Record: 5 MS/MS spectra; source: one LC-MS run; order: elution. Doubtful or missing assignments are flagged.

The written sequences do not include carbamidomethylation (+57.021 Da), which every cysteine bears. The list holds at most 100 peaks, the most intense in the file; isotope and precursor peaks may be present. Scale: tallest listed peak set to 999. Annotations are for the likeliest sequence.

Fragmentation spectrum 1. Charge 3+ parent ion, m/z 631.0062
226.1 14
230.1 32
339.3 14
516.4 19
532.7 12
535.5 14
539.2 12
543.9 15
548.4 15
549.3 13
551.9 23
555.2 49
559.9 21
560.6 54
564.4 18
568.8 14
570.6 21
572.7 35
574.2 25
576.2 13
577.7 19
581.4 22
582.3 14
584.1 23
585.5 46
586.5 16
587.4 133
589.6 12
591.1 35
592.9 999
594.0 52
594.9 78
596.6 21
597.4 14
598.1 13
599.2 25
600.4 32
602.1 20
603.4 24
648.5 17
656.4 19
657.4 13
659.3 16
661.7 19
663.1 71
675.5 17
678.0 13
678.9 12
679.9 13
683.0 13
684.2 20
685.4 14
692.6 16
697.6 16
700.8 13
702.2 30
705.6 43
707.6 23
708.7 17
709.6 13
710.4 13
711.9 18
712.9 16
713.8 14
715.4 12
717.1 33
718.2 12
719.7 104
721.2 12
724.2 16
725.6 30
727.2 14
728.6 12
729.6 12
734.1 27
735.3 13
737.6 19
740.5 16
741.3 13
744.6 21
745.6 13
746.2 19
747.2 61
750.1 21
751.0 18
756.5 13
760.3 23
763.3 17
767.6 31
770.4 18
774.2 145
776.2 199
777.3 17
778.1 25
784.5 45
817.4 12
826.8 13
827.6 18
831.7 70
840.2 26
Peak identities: y2 (230.1), y10^2 (584.1), y12^2 (663.1), y13^2 (719.7), y14^2 (776.2), y15^2 (840.2), y16^3 (592.9), b7 (725.6), b16^3 or y16-NH3^3 (587.4)
Best candidate: DPKLLGTNRESSLLHPN (almost certain)
Precursor mass error: +0.4 ppm; Measured neutral mass: 1889.997 Da; Residues the ladder does not order: G6-T7, N8-H15, P16-N17

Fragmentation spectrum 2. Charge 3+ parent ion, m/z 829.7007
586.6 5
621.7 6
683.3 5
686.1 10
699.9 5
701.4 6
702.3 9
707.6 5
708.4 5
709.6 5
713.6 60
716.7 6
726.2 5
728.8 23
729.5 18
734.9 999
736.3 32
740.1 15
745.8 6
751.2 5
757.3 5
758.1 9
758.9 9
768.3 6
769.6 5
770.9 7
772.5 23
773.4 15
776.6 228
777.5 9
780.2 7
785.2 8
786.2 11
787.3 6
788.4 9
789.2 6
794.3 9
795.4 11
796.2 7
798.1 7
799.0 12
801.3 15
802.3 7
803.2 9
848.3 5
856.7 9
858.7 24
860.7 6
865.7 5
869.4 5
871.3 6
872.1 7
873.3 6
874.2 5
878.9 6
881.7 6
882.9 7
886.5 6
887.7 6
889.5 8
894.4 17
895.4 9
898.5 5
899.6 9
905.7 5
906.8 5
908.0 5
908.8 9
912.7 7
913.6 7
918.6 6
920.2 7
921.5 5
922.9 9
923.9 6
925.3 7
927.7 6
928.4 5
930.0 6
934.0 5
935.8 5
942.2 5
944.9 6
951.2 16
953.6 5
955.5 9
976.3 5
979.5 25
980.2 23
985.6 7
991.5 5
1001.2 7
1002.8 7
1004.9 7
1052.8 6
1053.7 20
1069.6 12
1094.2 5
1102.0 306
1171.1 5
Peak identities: y7 (776.6), y15^2 (858.7), y18^2 (979.5), y20^2 (1102.0), y20^3 (734.9), y7 M+1 (777.5)
Best candidate: DGLPM(ox)GNAAELCAEEHSIDRASQ (about even)
Measured neutral mass: 2486.080 Da

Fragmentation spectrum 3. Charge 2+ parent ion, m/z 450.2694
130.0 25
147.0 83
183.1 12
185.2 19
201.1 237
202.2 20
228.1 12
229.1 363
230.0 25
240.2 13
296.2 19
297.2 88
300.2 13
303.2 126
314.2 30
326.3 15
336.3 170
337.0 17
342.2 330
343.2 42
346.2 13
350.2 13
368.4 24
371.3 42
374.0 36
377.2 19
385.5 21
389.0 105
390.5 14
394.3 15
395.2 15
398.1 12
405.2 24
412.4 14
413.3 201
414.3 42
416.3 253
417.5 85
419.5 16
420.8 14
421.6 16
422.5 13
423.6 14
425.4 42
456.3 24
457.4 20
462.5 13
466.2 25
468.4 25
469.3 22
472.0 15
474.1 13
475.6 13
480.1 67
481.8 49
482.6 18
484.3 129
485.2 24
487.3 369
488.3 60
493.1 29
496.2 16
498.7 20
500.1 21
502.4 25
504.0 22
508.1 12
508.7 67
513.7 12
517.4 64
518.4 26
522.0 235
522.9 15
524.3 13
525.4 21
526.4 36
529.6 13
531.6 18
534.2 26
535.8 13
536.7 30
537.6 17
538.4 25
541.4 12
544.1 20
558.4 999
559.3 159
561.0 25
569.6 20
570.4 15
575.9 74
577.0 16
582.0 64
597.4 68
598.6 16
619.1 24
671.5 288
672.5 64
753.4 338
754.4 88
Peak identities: y1 (147.0), y2 (303.2), y3 (416.3), y4 (487.3), y5 (558.4), y6 (671.5), y6^2 (336.3), b2 (229.1), b3 (342.2), b4 (413.3), b5 (484.3), b6 (597.4), b7 (753.4), b5-H2O (466.2), a2 (201.1), a3 (314.2), a5 (456.3), b4 M+1 (414.3), b5 M+1 (485.2), y4 M+1 (488.3), y5 M+1 (559.3), y6 M+1 (672.5), b7 M+1 (754.4)
Best candidate: DLIAALRQ (almost certain)
Precursor mass error: +0.7 ppm; Measured neutral mass: 898.524 Da; Residues the ladder does not order: D1-L2

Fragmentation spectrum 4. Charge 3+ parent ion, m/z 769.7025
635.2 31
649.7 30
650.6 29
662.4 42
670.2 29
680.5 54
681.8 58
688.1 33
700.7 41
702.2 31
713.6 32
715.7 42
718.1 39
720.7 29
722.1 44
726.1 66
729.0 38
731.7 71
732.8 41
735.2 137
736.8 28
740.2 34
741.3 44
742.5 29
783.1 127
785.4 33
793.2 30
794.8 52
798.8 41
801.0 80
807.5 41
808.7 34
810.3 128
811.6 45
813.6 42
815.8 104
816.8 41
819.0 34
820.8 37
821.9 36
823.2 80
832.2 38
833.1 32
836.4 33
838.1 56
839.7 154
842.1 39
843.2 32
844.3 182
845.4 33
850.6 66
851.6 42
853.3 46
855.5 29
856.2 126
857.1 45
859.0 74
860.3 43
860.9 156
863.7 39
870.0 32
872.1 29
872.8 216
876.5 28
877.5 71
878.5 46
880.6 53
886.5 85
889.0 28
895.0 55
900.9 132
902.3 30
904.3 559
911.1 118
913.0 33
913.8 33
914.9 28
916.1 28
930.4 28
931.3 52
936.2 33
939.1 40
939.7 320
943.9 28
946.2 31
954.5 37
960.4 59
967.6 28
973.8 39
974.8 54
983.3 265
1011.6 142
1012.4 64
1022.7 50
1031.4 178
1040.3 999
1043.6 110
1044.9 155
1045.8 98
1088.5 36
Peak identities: y7 (877.5), y14^2 (810.3), y16^2 (904.3), y17^2 (939.7), y18^2 (983.3), y19^2 (1011.6), y20^2 (1040.3), b20^2 (1044.9), y9-H2O (1043.6), y7 M+1 (878.5)
Best candidate: DLGGSASTGDFTHAILERMESL (almost certain)
Precursor mass error: +0.3 ppm; Measured neutral mass: 2306.086 Da; Residues the ladder does not order: D1-L2, S7-T8, G9-I15, L16-E20, S21-L22

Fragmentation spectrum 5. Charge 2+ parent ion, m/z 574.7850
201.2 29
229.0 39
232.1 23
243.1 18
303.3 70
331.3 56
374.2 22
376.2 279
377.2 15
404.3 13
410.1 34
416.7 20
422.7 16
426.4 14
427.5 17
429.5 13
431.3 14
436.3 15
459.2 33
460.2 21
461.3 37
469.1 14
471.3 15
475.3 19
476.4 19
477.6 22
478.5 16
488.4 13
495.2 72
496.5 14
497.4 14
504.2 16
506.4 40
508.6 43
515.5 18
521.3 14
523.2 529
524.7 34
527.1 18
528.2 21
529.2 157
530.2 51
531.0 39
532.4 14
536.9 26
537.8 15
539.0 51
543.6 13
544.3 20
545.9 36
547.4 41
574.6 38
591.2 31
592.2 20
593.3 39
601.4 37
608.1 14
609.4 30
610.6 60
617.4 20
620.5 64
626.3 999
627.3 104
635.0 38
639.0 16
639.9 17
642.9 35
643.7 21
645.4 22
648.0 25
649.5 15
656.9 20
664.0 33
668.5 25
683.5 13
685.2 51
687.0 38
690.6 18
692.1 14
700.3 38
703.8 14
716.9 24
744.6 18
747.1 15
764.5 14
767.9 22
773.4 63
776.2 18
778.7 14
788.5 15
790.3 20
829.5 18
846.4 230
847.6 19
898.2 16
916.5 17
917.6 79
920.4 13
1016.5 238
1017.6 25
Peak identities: y2 (232.1), y5 (529.2), y6 (626.3), y7 (773.4), b3 (376.2), b4 (523.2), b7 (846.4), b9 (1016.5), a2 (201.2), a4 (495.2), b3 M+1 (377.2), y5 M+1 (530.2), y6 M+1 (627.3), b7 M+1 (847.6), b9 M+1 (1017.6)
Best candidate: DLFFPPEAVN (almost certain)
Precursor mass error: +0.4 ppm; Measured neutral mass: 1147.555 Da; Residues the ladder does not order: D1-F3, P6-E7

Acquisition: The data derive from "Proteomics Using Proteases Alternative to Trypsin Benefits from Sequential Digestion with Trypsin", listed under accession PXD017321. Species sampled: Schizosaccharomyces pombe OY26. Acquisition: CID on LTQ Orbitrap Elite. The fragment scans are low resolution (about ±0.5 m/z).